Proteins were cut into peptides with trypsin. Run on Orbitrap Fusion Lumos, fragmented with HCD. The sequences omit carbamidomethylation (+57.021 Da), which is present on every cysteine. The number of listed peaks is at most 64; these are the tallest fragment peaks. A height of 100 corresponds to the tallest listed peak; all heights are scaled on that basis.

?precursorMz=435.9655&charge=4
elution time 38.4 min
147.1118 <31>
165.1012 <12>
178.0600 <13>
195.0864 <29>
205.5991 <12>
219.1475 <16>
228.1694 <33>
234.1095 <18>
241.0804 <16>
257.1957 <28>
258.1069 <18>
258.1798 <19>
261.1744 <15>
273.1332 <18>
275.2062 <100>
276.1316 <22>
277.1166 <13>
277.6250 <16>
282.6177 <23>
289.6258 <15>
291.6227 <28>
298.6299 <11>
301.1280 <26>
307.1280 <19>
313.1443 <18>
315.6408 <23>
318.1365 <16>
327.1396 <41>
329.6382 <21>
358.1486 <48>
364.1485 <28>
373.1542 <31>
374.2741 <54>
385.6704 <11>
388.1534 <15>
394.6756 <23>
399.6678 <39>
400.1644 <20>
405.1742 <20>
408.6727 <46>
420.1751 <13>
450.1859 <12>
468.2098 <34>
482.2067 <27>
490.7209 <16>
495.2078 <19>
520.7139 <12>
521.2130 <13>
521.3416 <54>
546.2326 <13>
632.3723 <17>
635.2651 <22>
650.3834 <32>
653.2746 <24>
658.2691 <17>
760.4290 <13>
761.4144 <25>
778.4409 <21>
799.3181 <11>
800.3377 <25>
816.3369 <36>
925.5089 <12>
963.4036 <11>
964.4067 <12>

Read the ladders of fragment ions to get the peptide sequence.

The precursor ion (m/z 435.9655, charge 4+) has a neutral mass of 1739.833 Da.

Start at 19.018 (water plus a proton) and follow the y series from the C-terminus:
y1 147.1118: +128.0940 = K
y2 275.2062: +128.0944 = K
y3 374.2741: +99.0679 = V
y4 521.3416: +147.0675 = F
y5 650.3834: +129.0418 = E
y6 778.4409: +128.0575 = Q
y7 925.5089: +147.0680 = F
From the last y ion up to MH+: 815.33 = a gap of unknown composition

We read the b series from the N-terminus, starting from a proton (1.007):
b 358.1486: +357.1413 = a gap of unknown composition
b 521.2130: +163.0644 = Y
b 658.2691: +137.0561 = H
b 816.3369: +158.0678 = a gap (could be A + S, or G + T, in either order)
b 963.4036: +147.0667 = F

These singly charged ions give only part of the sequence: [357.1413]YH[158.0678]FQEFVKK.

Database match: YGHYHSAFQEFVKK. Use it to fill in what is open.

The gap of 357.1413 is YGH, calculated 357.144.
The gap of 158.0678 is SA, calculated 158.069.
The peptide's calculated mass is 1739.842 Da.

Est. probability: 99%
Ions assigned: 147.1118 (y1 +K), 275.2062 (y2 +K), 374.2741 (y3 +V), 521.3416 (y4 +F), 261.1744 (y4++), 650.3834 (y5 +E), 778.4409 (y6 +Q), 925.5089 (y7 +F), 358.1486 (b3 +YGH), 521.2130 (b4 +Y), 658.2691 (b5 +H), 329.6382 (b5++), 373.1542 (b6++ +S), 816.3369 (b7 +A), 408.6727 (b7++), 963.4036 (b8 +F), 482.2067 (b8++), 546.2326 (b9++ +Q), 257.1957 (y2-H2O), 258.1798 (y2-NH3), 632.3723 (y5-H2O), 760.4290 (y6-H2O), 761.4144 (y6-NH3), 364.1485 (b6-H2O++), 399.6678 (b7-H2O++), 195.0864 (GH internal), 228.1694 (VK internal), 258.1069 (QE internal), 273.1332 (HY-CO internal), 276.1316 (FQ internal), 277.1166 (EF internal), 301.1280 (HY internal), 405.1742 (FQE internal), 495.2078 (GHYH internal), 964.4067 (b8 isotope)